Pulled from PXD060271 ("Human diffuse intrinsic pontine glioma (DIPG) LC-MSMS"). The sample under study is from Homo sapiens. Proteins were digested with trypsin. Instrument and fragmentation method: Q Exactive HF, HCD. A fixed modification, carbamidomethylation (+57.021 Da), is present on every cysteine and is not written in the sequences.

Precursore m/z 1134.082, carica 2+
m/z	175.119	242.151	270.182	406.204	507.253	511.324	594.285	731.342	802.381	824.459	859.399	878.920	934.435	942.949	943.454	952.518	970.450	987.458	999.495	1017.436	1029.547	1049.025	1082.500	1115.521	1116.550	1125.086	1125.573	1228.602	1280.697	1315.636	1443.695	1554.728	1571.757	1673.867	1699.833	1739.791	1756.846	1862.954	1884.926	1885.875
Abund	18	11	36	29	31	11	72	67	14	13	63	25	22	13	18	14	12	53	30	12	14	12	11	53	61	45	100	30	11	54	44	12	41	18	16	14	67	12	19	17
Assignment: LGVLQGQQQSLQQGAHSTGSSR
Probability correct: 99%
Other candidates: none found
PTMs: none | Chemical formula: C92H155N33O34 | Monoisotopic mass: 2266.1414 Da | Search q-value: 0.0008 | Taxon: Homo sapiens | Observed mass: 2266.149 Da
Marked peaks:
parent-NH3++: 1125.573
y6: 594.285
y7: 731.342
y17: 1756.846
y9: 859.399
y13: 1315.636
y11: 1115.521
y10: 987.458
parent-H2O++: 1125.086
y14: 1443.695
y15: 1571.757
b3: 270.182
y5: 507.253
y12: 1228.602
y19++: 999.495
y4: 406.204
y17++: 878.920
y18-NH3++: 934.435
b16: 1673.867
y18++ isotope: 943.454
y1: 175.119
y17-NH3: 1739.791
b9: 952.518
y8: 802.381
y18++: 942.949
b8: 824.459
y15-NH3: 1554.728
y20++: 1049.025
internal-LQ: 242.151
b5: 511.324
b12: 1280.697